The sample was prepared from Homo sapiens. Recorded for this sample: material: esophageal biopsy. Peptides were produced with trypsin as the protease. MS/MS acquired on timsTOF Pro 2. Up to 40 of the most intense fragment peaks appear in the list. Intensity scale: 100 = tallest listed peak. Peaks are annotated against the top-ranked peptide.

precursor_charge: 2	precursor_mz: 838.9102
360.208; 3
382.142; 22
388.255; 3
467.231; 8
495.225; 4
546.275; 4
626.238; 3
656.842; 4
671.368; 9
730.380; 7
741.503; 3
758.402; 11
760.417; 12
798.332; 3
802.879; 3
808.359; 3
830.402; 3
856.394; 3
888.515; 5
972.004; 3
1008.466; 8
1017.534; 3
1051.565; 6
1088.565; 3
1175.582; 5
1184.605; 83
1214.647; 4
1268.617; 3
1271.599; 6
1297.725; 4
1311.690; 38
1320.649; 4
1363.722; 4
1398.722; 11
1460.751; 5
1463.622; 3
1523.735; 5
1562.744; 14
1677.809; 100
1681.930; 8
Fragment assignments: 760.417 [y6]; 888.515 [y7 +K]; 1051.565 [y8 +Y]; 1214.647 [y9 +Y]; 1311.690 [y10 +P]; 1398.722 [y11 +S]; 626.238 [b5]; 830.402 [p-17^2+]
Proposed peptide: DYSPYYKTIEELR 0.99
Chemical formula: C77H113N17O25
Precursor mass error: -2.1 ppm
Explained intensity: 19%
Cleavages seen: 6 of 12
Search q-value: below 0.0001